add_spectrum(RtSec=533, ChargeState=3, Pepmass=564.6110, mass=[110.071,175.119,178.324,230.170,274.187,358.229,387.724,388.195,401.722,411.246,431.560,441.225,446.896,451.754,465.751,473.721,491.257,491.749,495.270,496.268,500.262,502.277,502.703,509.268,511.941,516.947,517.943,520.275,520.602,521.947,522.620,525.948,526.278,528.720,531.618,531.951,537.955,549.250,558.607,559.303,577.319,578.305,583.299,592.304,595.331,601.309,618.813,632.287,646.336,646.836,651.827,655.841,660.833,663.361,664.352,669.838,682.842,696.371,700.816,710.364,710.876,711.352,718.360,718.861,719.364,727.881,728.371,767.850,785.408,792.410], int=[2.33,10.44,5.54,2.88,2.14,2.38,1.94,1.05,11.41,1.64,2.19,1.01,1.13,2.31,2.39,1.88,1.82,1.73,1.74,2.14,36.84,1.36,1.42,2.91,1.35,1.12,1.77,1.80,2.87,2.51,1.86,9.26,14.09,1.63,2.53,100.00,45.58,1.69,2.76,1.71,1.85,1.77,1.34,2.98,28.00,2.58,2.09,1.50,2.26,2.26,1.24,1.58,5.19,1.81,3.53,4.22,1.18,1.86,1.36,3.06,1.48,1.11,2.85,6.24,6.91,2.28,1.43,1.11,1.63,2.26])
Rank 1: (+229.16)-QGSGSRQS(+79.97)PSHVR
Match probability: 0.99
Modifications: a TMT 6/10/11-plex tag on the N-terminus and phosphorylation on S8
Molecular formula: C62[13C]4H112N24[15N]O25P
Calculated mass: 1690.8103 Da
Mass error: +0.5 ppm
Matched intensity: 61%
Bonds covered: 10 of 12
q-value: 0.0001
Protein: Hornerin (HRNR, Q86YZ3)
Residues: 299-311
Stretches of unproven order: G2-S3, P9-S10
Labelled peaks:
m/z 110.071: H immonium
m/z 175.119: y_1
m/z 230.170: cleaved tag
m/z 274.187: y_2
m/z 358.229: b_1
m/z 388.195: int(SGSR)
m/z 401.722: b_6++
m/z 411.246: y_3
m/z 465.751: b_7++
m/z 500.262: b_8-H3PO4++
m/z 502.277: b_3
m/z 531.951: p-H3PO4+++
m/z 549.250: b_8++
m/z 558.607: p-H2O+++
m/z 559.303: b_4
m/z 577.319: y_5-H2O
m/z 578.305: y_5-NH3
m/z 592.304: b_10-H3PO4++
m/z 595.331: y_5
m/z 618.813: y_12-H3PO4++
m/z 632.287: b_10-H2O++
m/z 646.336: b_5
m/z 660.833: b_11-H3PO4++
m/z 664.352: y_6-H3PO4
m/z 700.816: b_11-H2O++
m/z 710.364: b_12-H3PO4++
m/z 785.408: b_6-NH3
m/z 792.410: y_7-H3PO4

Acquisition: The sample originates from Mus musculus. Conditions of this sample: strain: C57BL/6J; material: quadriceps muscle; extract: TiO2 phosphopeptide enrichment (acetyl-lysine flow-through); sex: male; mixed groups: young, aged, aged + Corylin, pooled reference. Protease: trypsin. Data acquired on Orbitrap Fusion Lumos.